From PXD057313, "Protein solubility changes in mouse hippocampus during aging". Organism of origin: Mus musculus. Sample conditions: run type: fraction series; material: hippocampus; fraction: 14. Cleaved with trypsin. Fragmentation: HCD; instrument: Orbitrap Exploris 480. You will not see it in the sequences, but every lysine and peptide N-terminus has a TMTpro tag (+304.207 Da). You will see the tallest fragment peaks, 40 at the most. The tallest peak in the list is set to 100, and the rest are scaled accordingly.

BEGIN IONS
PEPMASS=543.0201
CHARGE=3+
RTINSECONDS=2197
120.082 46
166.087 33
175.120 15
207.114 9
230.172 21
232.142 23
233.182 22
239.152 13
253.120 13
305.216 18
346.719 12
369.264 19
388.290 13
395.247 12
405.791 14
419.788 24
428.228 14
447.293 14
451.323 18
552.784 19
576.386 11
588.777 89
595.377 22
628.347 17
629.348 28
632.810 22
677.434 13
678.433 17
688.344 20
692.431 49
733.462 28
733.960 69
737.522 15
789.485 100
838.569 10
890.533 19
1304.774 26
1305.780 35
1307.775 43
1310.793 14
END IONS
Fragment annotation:
451.32 y1
595.38 y3
692.43 y4
346.72 y4(2+)
789.49 y5
395.25 y5(2+)
890.53 y6
737.52 b1
369.26 b1(2+)
838.57 b2
419.79 b2(2+)
305.22 whole tag
Plausible peptides:
1. KTPPGSK, 0.99
Modified residues: only the fixed ones | Precursor mass error: +6.0 ppm | Explained intensity: 31% | Bonds covered: 5 of 6 | Protein match: AP-3 complex subunit beta-2 (Ap3b2, Q9JME5) | Protein positions: 792-798 | Taxon: Mus musculus | Observed mass: 1626.038 Da | Residues the ladder does not order: G5-S6